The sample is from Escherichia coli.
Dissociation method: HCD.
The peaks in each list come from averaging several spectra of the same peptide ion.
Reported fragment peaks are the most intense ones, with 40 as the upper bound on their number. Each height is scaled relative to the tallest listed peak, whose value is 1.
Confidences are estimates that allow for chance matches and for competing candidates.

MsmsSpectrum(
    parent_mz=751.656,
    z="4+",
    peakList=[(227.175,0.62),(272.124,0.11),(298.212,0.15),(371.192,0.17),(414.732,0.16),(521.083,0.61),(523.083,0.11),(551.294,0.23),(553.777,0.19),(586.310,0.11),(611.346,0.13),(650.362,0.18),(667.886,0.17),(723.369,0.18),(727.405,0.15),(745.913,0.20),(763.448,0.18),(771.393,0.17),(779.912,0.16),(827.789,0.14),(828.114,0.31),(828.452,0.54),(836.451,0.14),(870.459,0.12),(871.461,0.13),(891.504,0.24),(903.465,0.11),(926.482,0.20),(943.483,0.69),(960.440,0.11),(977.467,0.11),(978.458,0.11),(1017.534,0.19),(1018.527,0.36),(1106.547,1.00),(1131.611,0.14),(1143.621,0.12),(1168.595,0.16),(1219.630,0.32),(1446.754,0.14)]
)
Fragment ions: 727.405 (y6); 828.452 (y7); 414.732 (y7²⁺); 943.483 (y8); 1106.547 (y9); 553.777 (y9²⁺); 1219.630 (y10); 1446.754 (y12); 1143.621 (y20²⁺); 926.482 (y25³⁺); 227.175 (b2); 298.212 (b3); 836.451 (b16²⁺); 272.124 (int. AEA)
Proposed sequence: LLAEAGYTADKPLTINLLYN[Deamidated]TSDLHKK
Probability: 0.90
PTMs: deamidation on N20
Molecular formula: C136H219N33O43
Calculated mass: 3002.5965 Da
Bonds covered: 10 of 26
Protein match: Periplasmic oligopeptide-binding protein OppA (oppA, P23843)
Organism: Escherichia coli
Residues the ladder does not order: E4-Y7, T8-I15, S22-K27